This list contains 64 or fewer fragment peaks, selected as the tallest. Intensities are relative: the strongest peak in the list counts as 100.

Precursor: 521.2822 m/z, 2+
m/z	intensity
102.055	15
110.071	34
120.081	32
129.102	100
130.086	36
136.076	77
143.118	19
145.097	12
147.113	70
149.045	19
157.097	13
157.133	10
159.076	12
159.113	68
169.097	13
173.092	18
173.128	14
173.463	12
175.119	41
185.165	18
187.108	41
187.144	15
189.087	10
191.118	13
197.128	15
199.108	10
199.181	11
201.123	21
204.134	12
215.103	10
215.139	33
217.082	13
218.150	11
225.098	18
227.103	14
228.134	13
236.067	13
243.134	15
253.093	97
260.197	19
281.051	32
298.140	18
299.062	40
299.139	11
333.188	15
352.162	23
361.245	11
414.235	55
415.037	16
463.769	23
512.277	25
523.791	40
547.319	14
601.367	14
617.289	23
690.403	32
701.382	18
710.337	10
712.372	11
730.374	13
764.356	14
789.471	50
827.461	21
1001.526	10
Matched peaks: 102.06 immonium E; 110.07 immonium H; 129.10 y1-H2O; 130.09 y1-NH3; 147.11 y1; 225.10 a2; 253.09 b2; 260.20 y2; 352.16 b3; 361.25 y3; 463.77 y8++; 512.28 prec-H2O++; 690.40 y6; 764.36 b7-H2O; 789.47 y7
Peptide candidates:
* DHVESITLK, 0.99
Mods: none
Theoretical neutral mass: 1040.5502 Da
Error: -0.4 ppm
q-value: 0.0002

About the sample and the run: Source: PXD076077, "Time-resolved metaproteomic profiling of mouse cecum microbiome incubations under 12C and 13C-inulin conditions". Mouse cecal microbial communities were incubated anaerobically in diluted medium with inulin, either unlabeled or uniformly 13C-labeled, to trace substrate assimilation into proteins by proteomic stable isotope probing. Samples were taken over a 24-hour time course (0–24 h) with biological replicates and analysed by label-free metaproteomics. Proteins were proteolysed with trypsin. MS/MS on Orbitrap Fusion, fragmentation by HCD.